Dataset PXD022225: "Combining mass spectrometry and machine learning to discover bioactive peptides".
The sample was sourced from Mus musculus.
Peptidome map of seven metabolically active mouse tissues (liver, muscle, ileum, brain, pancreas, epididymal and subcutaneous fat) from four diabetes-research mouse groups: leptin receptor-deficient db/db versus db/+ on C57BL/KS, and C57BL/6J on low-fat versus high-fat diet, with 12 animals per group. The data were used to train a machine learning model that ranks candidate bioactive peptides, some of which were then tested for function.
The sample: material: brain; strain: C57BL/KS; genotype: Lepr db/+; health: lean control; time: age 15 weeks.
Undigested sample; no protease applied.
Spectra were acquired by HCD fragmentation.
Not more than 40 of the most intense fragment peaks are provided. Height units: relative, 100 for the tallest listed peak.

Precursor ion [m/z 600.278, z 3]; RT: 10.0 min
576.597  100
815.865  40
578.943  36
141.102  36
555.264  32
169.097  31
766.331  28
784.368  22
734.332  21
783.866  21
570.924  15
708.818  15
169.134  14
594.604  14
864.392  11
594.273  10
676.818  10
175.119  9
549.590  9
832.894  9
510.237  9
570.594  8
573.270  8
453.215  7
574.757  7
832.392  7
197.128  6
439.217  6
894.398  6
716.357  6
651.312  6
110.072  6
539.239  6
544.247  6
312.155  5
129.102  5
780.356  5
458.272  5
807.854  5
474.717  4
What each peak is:
175.119	y1
651.312	y5
780.356	y6
894.398	y7
708.818	y11^2
766.331	y12^2
815.865	y13^2
544.247	y13^3
864.392	y14^2
576.597	y14^3
169.097	b2
453.215	b8^2
510.237	b9^2
574.757	b10^2
458.272	y4-64
716.357	y6-64
676.818	y11-64^2
734.332	y12-64^2
783.866	y13-64^2
832.392	y14-64^2
141.102	a2
578.943	precursor-64^3
594.273	precursor-18^3
594.604	precursor-17^3
312.155	internal-PVD
110.072	imm H
784.368	y13-64^2 13C
832.894	y14-64^2 13C
Suggested sequence: APVDNRDHNEEM[Oxidation]VTR
Probability correct: 99%
Not ruled out: -
Modifications: oxidation on M12
Formula: C71H115N25O28S
Explained intensity: 80%
Bond coverage: 8 of 14
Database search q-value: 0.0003
Species: Mus musculus
Precursor neutral mass: 1797.812 Da